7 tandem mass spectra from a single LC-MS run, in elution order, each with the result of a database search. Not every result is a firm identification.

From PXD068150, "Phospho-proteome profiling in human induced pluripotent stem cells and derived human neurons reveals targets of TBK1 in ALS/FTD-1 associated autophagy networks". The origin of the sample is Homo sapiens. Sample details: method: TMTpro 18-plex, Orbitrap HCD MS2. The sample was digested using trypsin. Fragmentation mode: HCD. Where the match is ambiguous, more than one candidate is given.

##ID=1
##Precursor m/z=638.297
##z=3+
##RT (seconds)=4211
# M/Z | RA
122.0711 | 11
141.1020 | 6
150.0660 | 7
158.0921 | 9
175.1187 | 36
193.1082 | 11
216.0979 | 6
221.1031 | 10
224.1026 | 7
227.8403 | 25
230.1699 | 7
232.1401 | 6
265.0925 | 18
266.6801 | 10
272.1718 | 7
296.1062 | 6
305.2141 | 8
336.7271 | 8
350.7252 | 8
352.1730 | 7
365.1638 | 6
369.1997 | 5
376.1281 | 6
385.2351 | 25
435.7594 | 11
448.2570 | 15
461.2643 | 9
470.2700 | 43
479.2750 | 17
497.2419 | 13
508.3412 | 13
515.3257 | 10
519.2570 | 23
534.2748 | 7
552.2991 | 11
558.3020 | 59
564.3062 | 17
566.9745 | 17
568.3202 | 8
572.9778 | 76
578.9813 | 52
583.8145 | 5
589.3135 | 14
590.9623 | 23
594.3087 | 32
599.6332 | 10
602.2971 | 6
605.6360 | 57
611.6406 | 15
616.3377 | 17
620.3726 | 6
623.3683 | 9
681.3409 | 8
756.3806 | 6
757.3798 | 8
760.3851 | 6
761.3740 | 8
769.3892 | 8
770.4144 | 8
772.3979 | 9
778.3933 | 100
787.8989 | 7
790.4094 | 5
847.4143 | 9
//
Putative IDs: {"[TMTpro]-ARPAS[Phospho]TS[Phospho]PSPGAHGR": 0.90, "[TMTpro]-ARPAST[Phospho]S[Phospho]PSPGAHGR": 0.05}
The peaks do not settle the modification site.
PTMs: a TMTpro tag on the N-terminus, phosphorylation on S5 and phosphorylation on S7
Species: Homo sapiens
Labelled peaks, taking the likeliest candidate:
ion	m/z
y1	175.1187
y2	232.1401
y3	369.1997
y6	594.3087
y7	681.3409
y8	778.3933
b2²⁺	266.6801
b4²⁺	350.7252
y1-NH3	158.0921
y3-NH3	352.1730
y8-H2O	760.3851
y8-NH3	761.3740
y9-H3PO4	847.4143
b2-NH3	515.3257
b5-H3PO4²⁺	385.2351
b6-H3PO4²⁺	435.7594
b7-H3PO4²⁺	519.2570
p-H3PO4³⁺	605.6360
intact tag	305.2141

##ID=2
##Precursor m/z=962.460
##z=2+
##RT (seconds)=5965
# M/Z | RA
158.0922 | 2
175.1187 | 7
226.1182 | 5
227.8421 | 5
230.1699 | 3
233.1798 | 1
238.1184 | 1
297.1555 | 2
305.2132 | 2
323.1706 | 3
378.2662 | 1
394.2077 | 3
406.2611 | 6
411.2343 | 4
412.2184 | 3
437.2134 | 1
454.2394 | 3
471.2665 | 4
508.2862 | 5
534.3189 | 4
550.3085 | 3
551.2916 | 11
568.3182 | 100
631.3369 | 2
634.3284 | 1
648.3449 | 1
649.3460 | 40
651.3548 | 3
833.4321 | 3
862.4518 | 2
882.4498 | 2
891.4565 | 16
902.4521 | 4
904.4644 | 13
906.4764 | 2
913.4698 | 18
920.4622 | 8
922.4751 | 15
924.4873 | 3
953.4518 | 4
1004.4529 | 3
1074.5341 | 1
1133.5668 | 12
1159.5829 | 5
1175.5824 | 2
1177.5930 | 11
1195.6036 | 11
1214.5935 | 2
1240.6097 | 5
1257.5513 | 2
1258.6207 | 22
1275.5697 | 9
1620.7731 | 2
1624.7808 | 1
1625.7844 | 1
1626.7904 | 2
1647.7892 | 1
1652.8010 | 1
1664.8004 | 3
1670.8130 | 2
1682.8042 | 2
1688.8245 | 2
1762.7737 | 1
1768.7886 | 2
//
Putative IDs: {"[TMTpro]-TQDPSSPGTT[Phospho]PPQAR": 0.99}
PTMs: a TMTpro tag on the N-terminus and phosphorylation on T10
Species: Homo sapiens
Labelled peaks:
ion	m/z
y1	175.1187
y4	471.2665
y5	568.3182
y9	1004.4529
y12	1275.5697
b1	406.2611
b2	534.3189
b3	649.3460
b5	833.4321
b6	920.4622
b8	1074.5341
b9	1175.5824
y1-NH3	158.0922
y4-NH3	454.2394
y5-NH3	551.2916
y6-H3PO4	651.3548
y9-H3PO4	906.4764
y12-H3PO4	1177.5930
y12-H2O	1257.5513
b3-H2O	631.3369
b6-H2O	902.4521
b10-H3PO4	1258.6207
a1	378.2662
p-H3PO4²⁺	913.4698
p-H2O²⁺	953.4518
int(PQ)	226.1182
int(PQA)	297.1555
int(PPQ)	323.1706
int(PPQA)	394.2077
intact tag	305.2132

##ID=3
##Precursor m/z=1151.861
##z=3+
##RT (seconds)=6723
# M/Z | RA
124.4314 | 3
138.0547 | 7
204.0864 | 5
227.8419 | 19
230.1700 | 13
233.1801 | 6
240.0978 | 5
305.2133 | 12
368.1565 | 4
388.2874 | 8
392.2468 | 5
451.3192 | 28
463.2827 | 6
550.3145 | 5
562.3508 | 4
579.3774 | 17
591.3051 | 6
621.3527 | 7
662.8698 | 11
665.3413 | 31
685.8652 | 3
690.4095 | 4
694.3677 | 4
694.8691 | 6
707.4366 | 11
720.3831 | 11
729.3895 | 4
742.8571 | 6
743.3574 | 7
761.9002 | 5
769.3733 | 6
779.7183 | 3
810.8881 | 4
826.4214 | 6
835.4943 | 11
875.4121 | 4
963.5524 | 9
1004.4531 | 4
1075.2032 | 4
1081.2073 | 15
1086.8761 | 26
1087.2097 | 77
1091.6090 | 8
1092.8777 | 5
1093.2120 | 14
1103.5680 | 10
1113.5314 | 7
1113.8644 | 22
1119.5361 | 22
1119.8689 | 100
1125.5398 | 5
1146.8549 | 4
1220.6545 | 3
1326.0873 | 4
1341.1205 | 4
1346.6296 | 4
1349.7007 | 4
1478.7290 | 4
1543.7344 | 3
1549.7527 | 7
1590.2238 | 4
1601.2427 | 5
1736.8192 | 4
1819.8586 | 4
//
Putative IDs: {"[TMTpro]-SASNGS[Phospho]K[TMTpro]TDT[Phospho]EEEEEQQQQQK[TMTpro]": 0.55, "[TMTpro]-SASNGSK[TMTpro]T[Phospho]DT[Phospho]EEEEEQQQQQK[TMTpro]": 0.25, "[TMTpro]-SASNGS[Phospho]K[TMTpro]T[Phospho]DTEEEEEQQQQQK[TMTpro]": 0.15}
The peaks do not settle the modification site.
Species: Homo sapiens
Labelled peaks, taking the likeliest candidate:
ion	m/z
y1	451.3192
y2	579.3774
y3	707.4366
y4	835.4943
y5	963.5524
y6	1091.6090
y7	1220.6545
y8	1349.7007
y9	1478.7290
y11	1736.8192
b1	392.2468
b2	463.2827
b3	550.3145
y2-NH3	562.3508
y3-NH3	690.4095
y12-H3PO4	1819.8586
y17-H3PO4²⁺	1346.6296
intact tag	305.2133

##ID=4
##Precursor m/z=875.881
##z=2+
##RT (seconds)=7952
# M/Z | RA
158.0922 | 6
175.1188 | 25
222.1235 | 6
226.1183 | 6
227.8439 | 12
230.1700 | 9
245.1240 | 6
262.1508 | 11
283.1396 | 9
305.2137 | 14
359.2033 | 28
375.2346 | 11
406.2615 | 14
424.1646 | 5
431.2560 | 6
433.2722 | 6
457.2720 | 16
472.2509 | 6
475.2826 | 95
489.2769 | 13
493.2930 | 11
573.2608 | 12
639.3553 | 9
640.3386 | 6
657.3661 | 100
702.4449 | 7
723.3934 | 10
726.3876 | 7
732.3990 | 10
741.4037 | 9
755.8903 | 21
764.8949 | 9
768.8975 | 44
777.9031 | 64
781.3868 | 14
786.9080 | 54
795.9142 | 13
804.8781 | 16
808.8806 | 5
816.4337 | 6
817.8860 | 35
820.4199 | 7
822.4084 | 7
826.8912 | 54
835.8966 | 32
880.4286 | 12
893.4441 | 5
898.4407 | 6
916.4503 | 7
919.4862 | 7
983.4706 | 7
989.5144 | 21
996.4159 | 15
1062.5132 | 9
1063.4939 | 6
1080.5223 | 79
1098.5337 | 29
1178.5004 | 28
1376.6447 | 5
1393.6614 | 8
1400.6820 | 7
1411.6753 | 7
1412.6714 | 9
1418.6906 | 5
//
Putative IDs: {"[TMTpro]-TS[Phospho]PPC[Carbamidomethyl]S[Phospho]PANLSR": 0.99}
PTMs: a TMTpro tag on the N-terminus, phosphorylation on S2, carbamidomethylation on C5 and phosphorylation on S6
Species: Homo sapiens
Labelled peaks:
ion	m/z
y1	175.1188
y2	262.1508
y3	375.2346
y4	489.2769
y6	657.3661
y10	1178.5004
b1	406.2615
b2	573.2608
y1-NH3	158.0922
y2-NH3	245.1240
y4-NH3	472.2509
y6-H2O	639.3553
y6-NH3	640.3386
y7-H3PO4	726.3876
y9-H3PO4	983.4706
y10-H3PO4	1080.5223
b2-H3PO4	475.2826
b6-H3PO4	996.4159
p-H3PO4²⁺	826.8912
int(PAN)	283.1396
intact tag	305.2137

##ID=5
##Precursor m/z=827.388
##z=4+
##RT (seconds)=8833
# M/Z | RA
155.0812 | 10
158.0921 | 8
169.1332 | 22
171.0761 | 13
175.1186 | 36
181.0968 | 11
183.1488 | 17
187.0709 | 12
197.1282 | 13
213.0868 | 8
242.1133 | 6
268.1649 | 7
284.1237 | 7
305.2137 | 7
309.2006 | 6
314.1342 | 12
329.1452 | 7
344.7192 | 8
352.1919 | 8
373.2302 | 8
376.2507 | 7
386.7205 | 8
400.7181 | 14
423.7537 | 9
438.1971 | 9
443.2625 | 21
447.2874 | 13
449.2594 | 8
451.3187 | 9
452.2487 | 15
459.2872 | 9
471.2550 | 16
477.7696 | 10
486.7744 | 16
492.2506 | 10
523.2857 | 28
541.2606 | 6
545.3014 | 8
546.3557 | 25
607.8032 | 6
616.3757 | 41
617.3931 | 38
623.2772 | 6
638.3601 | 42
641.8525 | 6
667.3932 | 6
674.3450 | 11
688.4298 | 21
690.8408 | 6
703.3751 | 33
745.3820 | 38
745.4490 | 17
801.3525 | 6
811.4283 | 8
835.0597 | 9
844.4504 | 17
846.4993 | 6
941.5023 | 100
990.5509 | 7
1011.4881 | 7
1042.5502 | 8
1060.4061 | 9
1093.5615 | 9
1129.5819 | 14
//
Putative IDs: {"[TMTpro]-M[Oxidation]APT[Phospho]PIPTRS[Phospho]PSDSSTASTPVAEQIER": 0.45, "[TMTpro]-M[Oxidation]APT[Phospho]PIPTRSPS[Phospho]DSSTASTPVAEQIER": 0.10, "[TMTpro]-M[Oxidation]APT[Phospho]PIPTRSPSDS[Phospho]STASTPVAEQIER": 0.10, "[TMTpro]-M[Oxidation]APT[Phospho]PIPTRSPSDSS[Phospho]TASTPVAEQIER": 0.10}
The peaks do not settle the modification site.
Labelled peaks, taking the likeliest candidate:
ion	m/z
y1	175.1186
y4	545.3014
y5	674.3450
y6	745.3820
y7	844.4504
y8	941.5023
y8²⁺	471.2550
y9	1042.5502
y10	1129.5819
b1	452.2487
b2	523.2857
b4	801.3525
b6	1011.4881
y1-NH3	158.0921
b2-CH4SO	459.2872
b4-H3PO4	703.3751
int(PVA)	268.1649
int(AEQ)	329.1452
intact tag	305.2137

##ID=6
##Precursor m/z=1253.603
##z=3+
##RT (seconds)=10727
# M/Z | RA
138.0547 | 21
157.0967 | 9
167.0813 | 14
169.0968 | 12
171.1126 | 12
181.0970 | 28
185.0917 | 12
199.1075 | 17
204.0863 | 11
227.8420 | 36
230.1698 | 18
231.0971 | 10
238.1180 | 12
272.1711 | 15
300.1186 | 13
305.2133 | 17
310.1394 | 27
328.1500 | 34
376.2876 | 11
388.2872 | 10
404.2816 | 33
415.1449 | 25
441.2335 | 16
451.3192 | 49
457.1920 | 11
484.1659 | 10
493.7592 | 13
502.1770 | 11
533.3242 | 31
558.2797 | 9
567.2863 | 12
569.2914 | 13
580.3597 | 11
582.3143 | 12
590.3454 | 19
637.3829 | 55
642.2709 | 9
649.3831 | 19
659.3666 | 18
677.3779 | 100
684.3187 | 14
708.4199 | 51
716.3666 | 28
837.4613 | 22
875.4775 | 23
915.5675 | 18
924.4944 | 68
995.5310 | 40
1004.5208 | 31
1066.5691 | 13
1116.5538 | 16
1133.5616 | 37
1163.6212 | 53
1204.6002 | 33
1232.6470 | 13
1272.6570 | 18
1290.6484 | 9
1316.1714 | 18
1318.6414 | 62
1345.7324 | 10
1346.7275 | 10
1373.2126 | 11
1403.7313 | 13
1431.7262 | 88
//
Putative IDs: {"[TMTpro]-VEGSPTEEANLPTELQDNSLS[Phospho]PAASEAGEK[TMTpro]": 0.90}
PTMs: a TMTpro tag on the N-terminus, phosphorylation on S21 and a TMTpro tag on K30
Species: Homo sapiens
Labelled peaks:
ion	m/z
y1	451.3192
y2	580.3597
y3	637.3829
y4	708.4199
y5	837.4613
y6	924.4944
y7	995.5310
y8	1066.5691
y9	1163.6212
y9²⁺	582.3143
b1	404.2816
b2	533.3242
b3	590.3454
b4	677.3779
b6	875.4775
b7	1004.5208
b8	1133.5616
b9	1204.6002
b10	1318.6414
b11	1431.7262
y10-H3PO4	1232.6470
y11-H3PO4	1345.7324
b4-H2O	659.3666
a1	376.2876
a4	649.3831
a10	1290.6484
a11	1403.7313
int(SP-CO)	157.0967
int(SP-H2O)	167.0813
int(PA)	169.0968
int(PT-CO)	171.1126
int(PT-H2O)	181.0970
int(SP)	185.0917
int(PT)	199.1075
int(TE)	231.0971
int(PTE-H2O)	310.1394
int(PTE)	328.1500
int(LPTE)	441.2335
int(PTEE)	457.1920
int(PTELQ)	569.2914
int(PTEEAN)	642.2709
int(PTELQD)	684.3187
intact tag	305.2133
y11-H3PO4 iso1	1346.7275

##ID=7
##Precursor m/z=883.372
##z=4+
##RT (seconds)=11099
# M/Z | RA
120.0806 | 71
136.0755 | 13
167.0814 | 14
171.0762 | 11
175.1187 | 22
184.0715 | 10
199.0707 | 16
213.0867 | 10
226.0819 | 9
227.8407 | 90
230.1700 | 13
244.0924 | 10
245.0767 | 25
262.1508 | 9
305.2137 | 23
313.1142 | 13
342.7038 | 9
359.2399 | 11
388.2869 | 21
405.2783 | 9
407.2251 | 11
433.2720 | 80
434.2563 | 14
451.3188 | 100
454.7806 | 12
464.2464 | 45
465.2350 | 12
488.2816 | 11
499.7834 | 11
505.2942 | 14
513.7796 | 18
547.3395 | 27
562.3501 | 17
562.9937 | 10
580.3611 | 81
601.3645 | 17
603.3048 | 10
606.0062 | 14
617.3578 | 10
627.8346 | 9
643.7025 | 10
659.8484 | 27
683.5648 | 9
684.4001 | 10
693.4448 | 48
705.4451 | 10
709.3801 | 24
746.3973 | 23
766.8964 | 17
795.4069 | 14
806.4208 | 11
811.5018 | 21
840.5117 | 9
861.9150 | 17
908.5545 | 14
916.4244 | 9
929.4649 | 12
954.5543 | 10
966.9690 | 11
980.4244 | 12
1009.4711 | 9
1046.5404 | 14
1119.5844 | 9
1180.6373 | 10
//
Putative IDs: {"[TMTpro]-QPSENS[Phospho]VTDS[Phospho]NSDSEDESGM[Oxidation]NFLEK[TMTpro]": 0.15, "[TMTpro]-QPSENS[Phospho]VTDSNS[Phospho]DSEDESGM[Oxidation]NFLEK[TMTpro]": 0.10, "[TMTpro]-QPSENS[Phospho]VTDSNSDS[Phospho]EDESGM[Oxidation]NFLEK[TMTpro]": 0.10, "[TMTpro]-QPSENSVTDS[Phospho]NS[Phospho]DSEDESGM[Oxidation]NFLEK[TMTpro]": 0.05}
The peaks do not settle the modification site.
Labelled peaks, taking the likeliest candidate:
ion	m/z
y1	451.3188
y2	580.3611
y3	693.4448
y4	840.5117
y5	954.5543
b1	433.2720
b3	617.3578
b4	746.3973
y2-H2O	562.3501
b6-H3PO4	929.4649
a1	405.2783
immonium F	120.0806
intact tag	305.2137